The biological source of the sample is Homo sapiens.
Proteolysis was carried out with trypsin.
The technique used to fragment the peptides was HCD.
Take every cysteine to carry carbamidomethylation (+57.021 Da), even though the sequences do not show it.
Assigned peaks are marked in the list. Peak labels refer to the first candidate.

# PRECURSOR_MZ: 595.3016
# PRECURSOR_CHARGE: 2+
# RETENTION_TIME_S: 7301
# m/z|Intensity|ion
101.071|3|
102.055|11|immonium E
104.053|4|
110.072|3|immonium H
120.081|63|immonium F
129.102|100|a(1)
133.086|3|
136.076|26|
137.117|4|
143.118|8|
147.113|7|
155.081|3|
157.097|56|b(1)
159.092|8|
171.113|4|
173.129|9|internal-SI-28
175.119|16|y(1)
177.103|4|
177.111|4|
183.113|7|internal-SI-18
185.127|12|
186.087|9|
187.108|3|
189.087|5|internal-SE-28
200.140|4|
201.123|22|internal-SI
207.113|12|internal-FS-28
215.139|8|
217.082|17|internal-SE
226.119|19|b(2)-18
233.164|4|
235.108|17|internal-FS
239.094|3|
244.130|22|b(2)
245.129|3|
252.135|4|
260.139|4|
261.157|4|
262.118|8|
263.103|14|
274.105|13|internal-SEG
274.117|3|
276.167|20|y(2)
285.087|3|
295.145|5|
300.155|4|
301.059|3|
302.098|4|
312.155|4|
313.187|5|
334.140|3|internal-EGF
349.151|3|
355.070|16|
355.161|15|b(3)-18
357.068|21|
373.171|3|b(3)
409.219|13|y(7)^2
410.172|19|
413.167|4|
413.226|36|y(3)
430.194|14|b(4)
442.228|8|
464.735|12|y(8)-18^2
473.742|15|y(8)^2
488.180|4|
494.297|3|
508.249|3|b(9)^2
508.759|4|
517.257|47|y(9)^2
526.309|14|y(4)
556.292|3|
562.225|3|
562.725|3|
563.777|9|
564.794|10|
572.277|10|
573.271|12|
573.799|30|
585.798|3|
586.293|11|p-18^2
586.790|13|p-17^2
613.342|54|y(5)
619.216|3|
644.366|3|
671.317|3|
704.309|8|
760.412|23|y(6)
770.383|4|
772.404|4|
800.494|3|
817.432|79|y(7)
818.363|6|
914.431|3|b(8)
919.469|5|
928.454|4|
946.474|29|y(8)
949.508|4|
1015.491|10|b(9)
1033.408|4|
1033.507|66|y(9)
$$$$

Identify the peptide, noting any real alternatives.
* [Carbamyl]-LSEGFSIHTR, probability 0.99

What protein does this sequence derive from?
Proteasome subunit beta type-1 (PSMB1, P20618), residues 57 to 66.

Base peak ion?
At m/z 129.102 the ion is a(1), which denotes the first residue (L), charge 1+, minus CO.

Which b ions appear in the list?
b1, b2, b3, b4, b8 and b9.

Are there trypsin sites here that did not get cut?
Zero missed sites.